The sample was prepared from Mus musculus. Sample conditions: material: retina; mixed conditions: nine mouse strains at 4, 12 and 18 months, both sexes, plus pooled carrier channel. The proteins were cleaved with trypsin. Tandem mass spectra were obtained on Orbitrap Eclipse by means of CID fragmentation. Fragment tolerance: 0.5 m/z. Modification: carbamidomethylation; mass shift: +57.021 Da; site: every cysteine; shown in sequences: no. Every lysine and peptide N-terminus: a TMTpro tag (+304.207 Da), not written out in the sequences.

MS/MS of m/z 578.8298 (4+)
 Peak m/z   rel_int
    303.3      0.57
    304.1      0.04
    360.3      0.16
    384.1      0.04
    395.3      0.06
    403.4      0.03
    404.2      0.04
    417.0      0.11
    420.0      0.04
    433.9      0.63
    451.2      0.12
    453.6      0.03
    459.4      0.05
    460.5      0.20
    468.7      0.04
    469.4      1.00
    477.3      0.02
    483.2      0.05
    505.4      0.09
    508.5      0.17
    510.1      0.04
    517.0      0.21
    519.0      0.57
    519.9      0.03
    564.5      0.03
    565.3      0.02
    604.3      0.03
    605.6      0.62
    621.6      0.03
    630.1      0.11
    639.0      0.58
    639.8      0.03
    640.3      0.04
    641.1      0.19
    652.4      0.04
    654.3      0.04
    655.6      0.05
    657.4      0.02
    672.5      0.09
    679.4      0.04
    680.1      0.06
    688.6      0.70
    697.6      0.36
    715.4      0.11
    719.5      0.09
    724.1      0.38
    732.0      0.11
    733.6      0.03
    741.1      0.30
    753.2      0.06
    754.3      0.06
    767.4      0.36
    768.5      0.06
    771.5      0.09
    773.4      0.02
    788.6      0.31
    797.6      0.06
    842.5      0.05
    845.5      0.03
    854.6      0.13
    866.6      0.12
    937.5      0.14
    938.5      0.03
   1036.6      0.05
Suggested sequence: TVFDVAVDELSLNPGK [0.99]
Molecular formula: C92[13C]14H172N20[15N]4O32; Monoisotopic mass: 2311.2921 Da; Error: -0.8 ppm; Share of listed intensity explained: 87%; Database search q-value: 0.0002; From protein: Hexokinase-2 (Hk2, O08528); Measured neutral mass: 2311.290 Da; Residues whose order the peaks leave open: T1-V2, D8-E9
Fragment matches: y3(2+) at 303.3, y4(2+) at 360.3, y5(2+) at 417.0, b5(2+) at 433.9, y1 at 451.2, y6(2+) at 460.5, b6(2+) at 469.4, b2 at 505.4, y2 at 508.5, y7(2+) at 517.0, b7(2+) at 519.0, y3 at 605.6, y9-H2O(2+) at 630.1, y9(2+) at 639.0, b9(2+) at 641.1, b3 at 652.4, y10(2+) at 688.6, b10(2+) at 697.6, y11-NH3(2+) or y11-H2O(2+) at 715.4, y4 at 719.5, y11(2+) at 724.1, b11-H2O(2+) at 732.0, b11(2+) at 741.1, b4 at 767.4, b4 M+1 at 768.5, y12(2+) at 773.4, b12-H2O(2+) at 788.6, b12(2+) at 797.6, b13(2+) at 854.6, b5 at 866.6, b6 at 937.5, b6 M+1 at 938.5, b7 at 1036.6